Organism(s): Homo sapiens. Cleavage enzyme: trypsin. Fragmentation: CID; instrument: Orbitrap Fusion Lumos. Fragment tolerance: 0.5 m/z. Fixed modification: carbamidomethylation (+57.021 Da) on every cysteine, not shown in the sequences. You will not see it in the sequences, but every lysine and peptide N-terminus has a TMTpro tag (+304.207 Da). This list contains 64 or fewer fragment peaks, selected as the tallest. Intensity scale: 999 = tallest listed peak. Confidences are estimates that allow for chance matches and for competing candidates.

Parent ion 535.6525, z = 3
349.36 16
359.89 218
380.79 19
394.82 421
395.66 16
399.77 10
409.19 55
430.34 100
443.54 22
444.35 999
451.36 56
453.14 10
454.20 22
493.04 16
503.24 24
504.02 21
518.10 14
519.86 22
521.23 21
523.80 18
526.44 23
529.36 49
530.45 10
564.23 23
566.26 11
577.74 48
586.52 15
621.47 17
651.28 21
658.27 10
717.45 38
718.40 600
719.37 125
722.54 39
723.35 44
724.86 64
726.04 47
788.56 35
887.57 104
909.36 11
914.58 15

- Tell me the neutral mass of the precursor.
  1603.936 Da [(m/z − 1.00728) × 3].

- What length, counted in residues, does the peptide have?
  The peptide is 9 residues long.

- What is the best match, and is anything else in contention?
  SVCHVPGLK
ID confidence: high, 99%

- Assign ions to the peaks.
  451.36 [y1 +K], 564.23 [y2 +L], 718.40 [y4 +PG], 359.89 [y4 2+], 409.19 [y5 2+ +V], 651.28 [b3 +SVC], 788.56 [b4 +H], 394.82 [b4 2+], 887.57 [b5 +V], 444.35 [b5 2+], 521.23 [b7 2+ +PG], 577.74 [b8 2+ +L], 719.37 [y4 isotope]

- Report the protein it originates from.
  E3 ubiquitin-protein ligase TRIM21 (TRIM21, P19474), residues 271 to 279.

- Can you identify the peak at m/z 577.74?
  The peak at m/z 577.74 is assigned to b8 2+, which represents the first 8 residues (SVCHVPGL), charge 2+.

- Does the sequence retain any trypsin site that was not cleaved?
  No missed sites.

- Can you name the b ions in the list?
  b3, b4, b5, b7 and b8.